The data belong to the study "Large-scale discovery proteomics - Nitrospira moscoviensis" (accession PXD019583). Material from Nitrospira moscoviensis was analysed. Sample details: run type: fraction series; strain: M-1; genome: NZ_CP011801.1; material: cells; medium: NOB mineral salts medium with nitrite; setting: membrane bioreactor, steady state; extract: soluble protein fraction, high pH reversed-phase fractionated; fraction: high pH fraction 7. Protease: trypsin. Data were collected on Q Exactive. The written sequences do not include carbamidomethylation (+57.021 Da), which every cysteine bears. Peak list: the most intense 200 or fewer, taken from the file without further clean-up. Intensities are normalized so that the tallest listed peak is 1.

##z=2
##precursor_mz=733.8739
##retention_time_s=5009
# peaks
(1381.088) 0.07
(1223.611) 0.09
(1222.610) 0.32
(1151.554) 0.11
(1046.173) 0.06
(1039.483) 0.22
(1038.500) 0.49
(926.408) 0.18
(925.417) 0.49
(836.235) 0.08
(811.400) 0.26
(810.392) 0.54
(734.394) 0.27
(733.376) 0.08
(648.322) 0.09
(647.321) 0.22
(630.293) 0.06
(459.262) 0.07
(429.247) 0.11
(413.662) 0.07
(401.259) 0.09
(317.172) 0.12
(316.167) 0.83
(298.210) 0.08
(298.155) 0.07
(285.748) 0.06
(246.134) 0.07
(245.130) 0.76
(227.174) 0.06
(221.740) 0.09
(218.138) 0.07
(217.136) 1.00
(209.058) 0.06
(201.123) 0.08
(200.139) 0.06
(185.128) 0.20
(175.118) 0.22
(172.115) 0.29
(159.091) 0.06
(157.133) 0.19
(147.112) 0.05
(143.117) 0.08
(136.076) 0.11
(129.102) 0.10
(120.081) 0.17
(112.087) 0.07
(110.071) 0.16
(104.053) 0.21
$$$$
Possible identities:
- MIAIIDYGMGNLR: firm
Mods: none
Mass error: -6.1 ppm
Bonds covered: 8 of 12
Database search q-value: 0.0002
Protein match: Imidazole glycerol phosphate synthase subunit HisH (hisH, A0A0K2G8K5)
Location: 1-13
Taxon: Nitrospira moscoviensis
Observed mass: 1465.733 Da
Labelled peaks: {"104.05": "Imm-M", "112.09": "Imm-R-NH3", "136.08": "Imm-Y", "157.13": "int(IA-CO)", "175.12": "y1", "185.13": "int(IA)", "217.14": "a2", "218.14": "a2 13C", "227.17": "int(II)", "245.13": "b2", "246.13": "b2 13C", "298.16": "b3-H2O", "298.21": "int(IAI)", "316.17": "b3", "317.17": "b3 13C", "401.26": "a4", "429.25": "b4", "459.26": "y4", "630.29": "y6-NH3", "647.32": "y6", "648.32": "y6 13C", "810.39": "y7", "811.40": "y7 13C", "925.42": "y8", "1038.50": "y9", "1222.61": "y11", "1223.61": "y11 13C"}